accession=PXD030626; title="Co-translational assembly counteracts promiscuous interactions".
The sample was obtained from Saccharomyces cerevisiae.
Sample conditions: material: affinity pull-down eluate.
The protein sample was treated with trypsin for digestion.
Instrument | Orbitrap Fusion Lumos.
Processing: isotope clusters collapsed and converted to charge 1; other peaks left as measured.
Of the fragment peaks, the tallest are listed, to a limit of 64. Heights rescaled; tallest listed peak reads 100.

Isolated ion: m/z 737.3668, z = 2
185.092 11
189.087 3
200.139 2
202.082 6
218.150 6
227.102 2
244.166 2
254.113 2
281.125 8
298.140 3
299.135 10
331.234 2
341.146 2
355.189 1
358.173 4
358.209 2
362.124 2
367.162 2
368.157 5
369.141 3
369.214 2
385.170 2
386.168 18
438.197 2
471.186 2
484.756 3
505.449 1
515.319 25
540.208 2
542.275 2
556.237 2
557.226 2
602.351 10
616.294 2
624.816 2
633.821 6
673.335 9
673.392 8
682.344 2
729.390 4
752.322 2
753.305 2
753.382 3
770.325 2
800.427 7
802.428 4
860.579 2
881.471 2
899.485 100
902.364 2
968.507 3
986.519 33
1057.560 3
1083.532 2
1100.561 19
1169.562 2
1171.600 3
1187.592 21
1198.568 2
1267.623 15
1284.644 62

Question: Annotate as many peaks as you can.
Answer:
y2+ +PK: 244.17
y3+ +N: 358.21
y7+: 729.39
y8+ +A: 800.43
y9+ +V: 899.49
y10+ +S: 986.52
y11+ +A: 1057.56
y12+ +N: 1171.60
b2+ +NS: 202.08
y10-H2O+: 968.51
y10-H2O++: 484.76
b5-NH3+: 471.19
b6-H2O+: 557.23
int. SNP-H2O: 281.13
int. SNP: 299.14

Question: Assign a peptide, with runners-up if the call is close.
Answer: NSTNASVAGNISNPK (prob. 99%)
Likely also present: TSPSNSPEASPSLAK/2 at m/z 736.87, with b2+ 189.09, y2+ 218.15, y3+ 331.23, y5+ 515.32, y6+ 602.35, y7+ 673.39, y8+ 802.43, y11+ 1100.56, y12+ 1187.59, y13+ 1284.64